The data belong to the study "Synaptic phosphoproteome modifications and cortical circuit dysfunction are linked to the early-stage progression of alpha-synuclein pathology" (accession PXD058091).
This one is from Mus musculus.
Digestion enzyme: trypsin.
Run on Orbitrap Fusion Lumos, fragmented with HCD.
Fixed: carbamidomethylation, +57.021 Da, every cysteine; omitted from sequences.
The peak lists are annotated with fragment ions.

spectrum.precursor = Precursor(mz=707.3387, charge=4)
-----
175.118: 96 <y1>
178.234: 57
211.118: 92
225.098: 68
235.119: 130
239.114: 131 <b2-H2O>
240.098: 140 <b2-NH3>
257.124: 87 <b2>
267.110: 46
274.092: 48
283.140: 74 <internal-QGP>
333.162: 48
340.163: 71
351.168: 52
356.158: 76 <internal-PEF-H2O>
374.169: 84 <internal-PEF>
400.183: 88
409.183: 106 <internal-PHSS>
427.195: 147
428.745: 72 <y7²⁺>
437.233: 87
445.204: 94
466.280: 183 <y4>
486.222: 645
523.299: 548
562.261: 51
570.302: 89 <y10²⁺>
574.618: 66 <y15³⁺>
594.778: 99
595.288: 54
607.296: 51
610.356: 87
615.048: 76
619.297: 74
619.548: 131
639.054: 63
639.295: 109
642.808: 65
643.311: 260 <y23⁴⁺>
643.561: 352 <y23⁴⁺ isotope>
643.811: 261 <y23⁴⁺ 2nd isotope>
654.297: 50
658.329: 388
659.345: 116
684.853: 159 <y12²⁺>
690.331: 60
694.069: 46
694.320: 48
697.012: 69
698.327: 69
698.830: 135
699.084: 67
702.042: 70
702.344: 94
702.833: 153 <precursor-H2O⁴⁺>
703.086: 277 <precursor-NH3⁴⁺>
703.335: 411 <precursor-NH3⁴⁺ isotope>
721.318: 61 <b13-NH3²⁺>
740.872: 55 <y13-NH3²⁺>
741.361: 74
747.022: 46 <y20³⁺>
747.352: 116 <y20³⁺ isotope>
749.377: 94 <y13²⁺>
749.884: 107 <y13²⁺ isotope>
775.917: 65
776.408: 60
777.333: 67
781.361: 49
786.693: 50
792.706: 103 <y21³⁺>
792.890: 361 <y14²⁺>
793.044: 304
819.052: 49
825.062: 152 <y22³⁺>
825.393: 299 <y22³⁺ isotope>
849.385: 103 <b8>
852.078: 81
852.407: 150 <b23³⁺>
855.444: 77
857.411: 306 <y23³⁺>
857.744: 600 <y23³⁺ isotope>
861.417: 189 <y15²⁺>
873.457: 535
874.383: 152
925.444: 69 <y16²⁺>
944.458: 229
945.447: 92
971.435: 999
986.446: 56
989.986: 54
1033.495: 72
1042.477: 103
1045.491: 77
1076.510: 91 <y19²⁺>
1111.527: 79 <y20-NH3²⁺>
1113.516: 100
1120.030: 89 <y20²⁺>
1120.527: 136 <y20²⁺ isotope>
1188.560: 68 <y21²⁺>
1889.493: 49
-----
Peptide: QQPPHSSSQQHSETQGPEFSRPPPR [99%]
Formula: C119H180N40O41; Mass error: +1.0 ppm; Source protein: Ubiquinone biosynthesis protein COQ9, mitochondrial (Coq9, Q8K1Z0); Location: 52-76; Species: Mus musculus; Measured neutral mass: 2825.326 Da